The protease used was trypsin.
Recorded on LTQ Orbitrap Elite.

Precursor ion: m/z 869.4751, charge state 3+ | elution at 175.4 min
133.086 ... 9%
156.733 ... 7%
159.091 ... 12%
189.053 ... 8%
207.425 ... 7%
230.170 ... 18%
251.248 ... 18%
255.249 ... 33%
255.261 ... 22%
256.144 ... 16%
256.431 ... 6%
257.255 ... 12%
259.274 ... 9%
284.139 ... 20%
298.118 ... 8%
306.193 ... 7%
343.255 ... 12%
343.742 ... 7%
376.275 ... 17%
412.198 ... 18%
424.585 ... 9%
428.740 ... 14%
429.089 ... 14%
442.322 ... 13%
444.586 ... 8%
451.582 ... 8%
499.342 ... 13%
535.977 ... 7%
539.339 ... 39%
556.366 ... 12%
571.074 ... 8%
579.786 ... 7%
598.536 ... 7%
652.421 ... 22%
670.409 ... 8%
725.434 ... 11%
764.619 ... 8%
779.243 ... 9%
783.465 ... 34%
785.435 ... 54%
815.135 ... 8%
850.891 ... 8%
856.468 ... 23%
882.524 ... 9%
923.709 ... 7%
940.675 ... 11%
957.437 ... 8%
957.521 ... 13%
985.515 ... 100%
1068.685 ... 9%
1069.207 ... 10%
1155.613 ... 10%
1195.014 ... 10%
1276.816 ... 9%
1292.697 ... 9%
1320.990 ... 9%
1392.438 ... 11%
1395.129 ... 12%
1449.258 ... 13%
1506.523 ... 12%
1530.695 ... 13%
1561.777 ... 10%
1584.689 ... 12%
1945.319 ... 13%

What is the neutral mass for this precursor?
It comes to 2605.403 Da, via (m/z − 1.00728) × 3.

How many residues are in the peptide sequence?
Its length is 20 residues.

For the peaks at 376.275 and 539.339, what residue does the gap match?
A residue mass of 163.063, that of tyrosine (Y), matches the observed gap of 163.064.

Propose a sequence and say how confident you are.
* (tmt)-IVGGNDAEVASAPWQVMLYK(tmt), 99%

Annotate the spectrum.
159.091 (immonium W) | 230.170 (tag ion) | 256.144 (internal PW-CO) | 284.139 (internal PW) | 343.255 (b1) | 376.275 (y1) | 412.198 (internal PWQ) | 442.322 (b2) | 499.342 (b3) | 539.339 (y2) | 556.366 (b4) | 652.421 (y3) | 670.409 (b5) | 783.465 (y4) | 785.435 (b6) | 856.468 (b7) | 882.524 (y5) | 957.521 (a8) | 985.515 (b8) | 1155.613 (b10)

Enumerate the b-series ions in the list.
b1, b2, b3, b4, b5, b6, b7, b8 and b10.